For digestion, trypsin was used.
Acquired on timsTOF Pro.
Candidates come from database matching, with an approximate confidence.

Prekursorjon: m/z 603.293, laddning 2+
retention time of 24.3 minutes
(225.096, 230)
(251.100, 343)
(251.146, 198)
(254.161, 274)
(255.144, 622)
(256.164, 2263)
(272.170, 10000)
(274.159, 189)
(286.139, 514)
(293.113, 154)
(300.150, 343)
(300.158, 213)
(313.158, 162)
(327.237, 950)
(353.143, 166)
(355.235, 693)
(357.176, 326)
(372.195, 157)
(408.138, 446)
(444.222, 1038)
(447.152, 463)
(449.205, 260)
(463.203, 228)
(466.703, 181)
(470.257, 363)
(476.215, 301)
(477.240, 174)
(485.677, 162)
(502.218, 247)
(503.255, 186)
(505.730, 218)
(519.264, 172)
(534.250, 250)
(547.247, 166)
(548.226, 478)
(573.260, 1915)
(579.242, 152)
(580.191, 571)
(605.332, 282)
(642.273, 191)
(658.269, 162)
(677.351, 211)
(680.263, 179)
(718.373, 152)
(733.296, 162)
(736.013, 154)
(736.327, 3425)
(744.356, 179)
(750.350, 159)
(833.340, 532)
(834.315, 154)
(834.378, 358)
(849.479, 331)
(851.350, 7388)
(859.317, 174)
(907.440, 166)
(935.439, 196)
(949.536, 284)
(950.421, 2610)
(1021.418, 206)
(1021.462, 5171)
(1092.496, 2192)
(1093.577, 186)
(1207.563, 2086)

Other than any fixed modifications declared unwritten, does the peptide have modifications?
None to report.

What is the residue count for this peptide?
Residues: 11.

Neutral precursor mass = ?
Taking the proton mass 1.00728 off the m/z and then multiplying by 2 gives 1204.571 Da.

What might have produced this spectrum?
  IAAVDYEGDPR, probability 99%

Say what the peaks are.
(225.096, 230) [n/a]
(251.100, 343) [n/a]
(251.146, 198) [n/a]
(254.161, 274) [y2-H2O]
(255.144, 622) [y2-NH3]
(256.164, 2263) [b3]
(272.170, 10000) [y2]
(274.159, 189) [n/a]
(286.139, 514) [int(AVD)]
(293.113, 154) [int(YE)]
(300.150, 343) [n/a]
(300.158, 213) [n/a]
(313.158, 162) [n/a]
(327.237, 950) [a4]
(353.143, 166) [n/a]
(355.235, 693) [b4]
(357.176, 326) [int(AAVD)]
(372.195, 157) [n/a]
(408.138, 446) [int(DYE)]
(444.222, 1038) [y4]
(447.152, 463) [n/a]
(449.205, 260) [int(AVDY)]
(463.203, 228) [n/a]
(466.703, 181) [y8-H2O²⁺]
(470.257, 363) [b5]
(476.215, 301) [n/a]
(477.240, 174) [n/a]
(485.677, 162) [n/a]
(502.218, 247) [y9-H2O²⁺]
(503.255, 186) [n/a]
(505.730, 218) [n/a]
(519.264, 172) [n/a]
(534.250, 250) [n/a]
(547.247, 166) [n/a]
(548.226, 478) [n/a]
(573.260, 1915) [y5]
(579.242, 152) [n/a]
(580.191, 571) [n/a]
(605.332, 282) [n/a]
(642.273, 191) [n/a]
(658.269, 162) [n/a]
(677.351, 211) [n/a]
(680.263, 179) [n/a]
(718.373, 152) [n/a]
(733.296, 162) [n/a]
(736.013, 154) [n/a]
(736.327, 3425) [y6]
(744.356, 179) [b7-H2O]
(750.350, 159) [n/a]
(833.340, 532) [y7-H2O]
(834.315, 154) [y7-NH3]
(834.378, 358) [n/a]
(849.479, 331) [n/a]
(851.350, 7388) [y7]
(859.317, 174) [n/a]
(907.440, 166) [n/a]
(935.439, 196) [n/a]
(949.536, 284) [n/a]
(950.421, 2610) [y8]
(1021.418, 206) [n/a]
(1021.462, 5171) [y9]
(1092.496, 2192) [y10]
(1093.577, 186) [n/a]
(1207.563, 2086) [n/a]

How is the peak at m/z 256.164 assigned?
Identity of m/z 256.164: b3 - the first 3 residues (IAA), charge 1+.